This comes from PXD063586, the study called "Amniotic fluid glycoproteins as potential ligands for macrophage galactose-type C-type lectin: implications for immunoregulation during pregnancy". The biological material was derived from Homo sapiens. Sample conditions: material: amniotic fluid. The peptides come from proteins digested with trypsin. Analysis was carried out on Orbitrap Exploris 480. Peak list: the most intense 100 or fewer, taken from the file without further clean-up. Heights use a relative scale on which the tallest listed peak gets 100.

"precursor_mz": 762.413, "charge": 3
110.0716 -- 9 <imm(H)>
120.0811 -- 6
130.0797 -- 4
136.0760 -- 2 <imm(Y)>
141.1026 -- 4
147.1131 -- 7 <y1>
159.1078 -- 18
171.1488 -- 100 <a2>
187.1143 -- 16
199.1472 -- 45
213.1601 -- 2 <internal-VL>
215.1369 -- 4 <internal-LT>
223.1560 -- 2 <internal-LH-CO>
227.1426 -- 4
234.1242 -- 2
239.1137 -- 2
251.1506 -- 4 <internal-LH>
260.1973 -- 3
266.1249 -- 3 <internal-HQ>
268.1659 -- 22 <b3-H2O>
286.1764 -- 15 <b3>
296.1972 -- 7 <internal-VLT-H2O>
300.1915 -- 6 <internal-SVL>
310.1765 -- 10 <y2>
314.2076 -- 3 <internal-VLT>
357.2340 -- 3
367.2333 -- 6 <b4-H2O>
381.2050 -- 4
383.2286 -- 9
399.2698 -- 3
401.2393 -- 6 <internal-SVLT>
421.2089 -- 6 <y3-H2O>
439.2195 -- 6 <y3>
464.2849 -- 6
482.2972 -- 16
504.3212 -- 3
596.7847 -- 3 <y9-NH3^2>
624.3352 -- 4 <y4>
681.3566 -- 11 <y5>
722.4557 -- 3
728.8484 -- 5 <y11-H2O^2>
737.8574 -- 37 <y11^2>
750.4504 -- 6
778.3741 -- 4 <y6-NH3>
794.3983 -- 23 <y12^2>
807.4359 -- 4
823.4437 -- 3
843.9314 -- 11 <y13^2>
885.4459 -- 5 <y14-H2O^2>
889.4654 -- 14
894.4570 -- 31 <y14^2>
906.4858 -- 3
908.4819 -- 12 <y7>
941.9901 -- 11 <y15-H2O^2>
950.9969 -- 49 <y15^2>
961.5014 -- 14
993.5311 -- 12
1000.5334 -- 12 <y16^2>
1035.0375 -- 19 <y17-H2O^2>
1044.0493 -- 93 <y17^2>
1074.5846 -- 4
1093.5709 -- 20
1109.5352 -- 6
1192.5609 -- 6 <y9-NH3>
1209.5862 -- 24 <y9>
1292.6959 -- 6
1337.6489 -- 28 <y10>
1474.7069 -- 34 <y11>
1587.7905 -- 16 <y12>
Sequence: VVSVLTVLHQDWLNGK[Carbamidomethyl]EYK (probable, 90%)
PTMs: carbamidomethylation on K16; Elemental formula: C105H165N27O30; Calculated monoisotopic mass: 2284.2216 Da; Explained intensity: 73%; Order taken from the database: D11-W12, L13-N14